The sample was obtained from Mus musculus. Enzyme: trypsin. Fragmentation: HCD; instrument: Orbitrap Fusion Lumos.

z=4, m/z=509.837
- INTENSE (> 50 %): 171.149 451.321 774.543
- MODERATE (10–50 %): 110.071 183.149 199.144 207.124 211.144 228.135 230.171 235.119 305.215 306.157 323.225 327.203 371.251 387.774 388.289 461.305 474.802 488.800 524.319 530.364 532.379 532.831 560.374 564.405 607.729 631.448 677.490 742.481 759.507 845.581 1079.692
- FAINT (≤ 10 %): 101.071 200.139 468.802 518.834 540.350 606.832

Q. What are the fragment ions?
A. 451.321 (y1), 774.543 (y4), 171.149 (a2), 564.405 (y2), 235.119 (internal PH), 110.071 (Imm-H), 327.203 (b3), 199.144 (b2), 305.215 (intact tag), 845.581 (y5), 207.124 (internal PH-CO), 228.135 (internal VQ), 532.379 (internal VK[TMTpro]), 631.448 (internal VVK[TMTpro]), 677.490 (y3), 306.157 (internal PHA), 759.507 (internal QVVK[TMTpro]), 183.149 (internal PL-CO), 530.364 (internal K[TMTpro]P), 211.144 (internal PL), 387.774 (y4^2), 1079.692 (y7), 200.139 (internal VQ-CO), 540.350 (y7^2), 101.071 (Imm-Q)

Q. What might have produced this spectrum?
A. VVQVVK[TMTpro]PHAPLIK[TMTpro]
ID confidence: 0.99
Runners-up: nothing close

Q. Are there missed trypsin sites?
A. No missed cleavages.

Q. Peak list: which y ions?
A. y1, y2, y3, y4, y5 and y7.

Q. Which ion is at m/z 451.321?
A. m/z 451.321 is labelled y1, which refers to the last residue (K), charge 1+.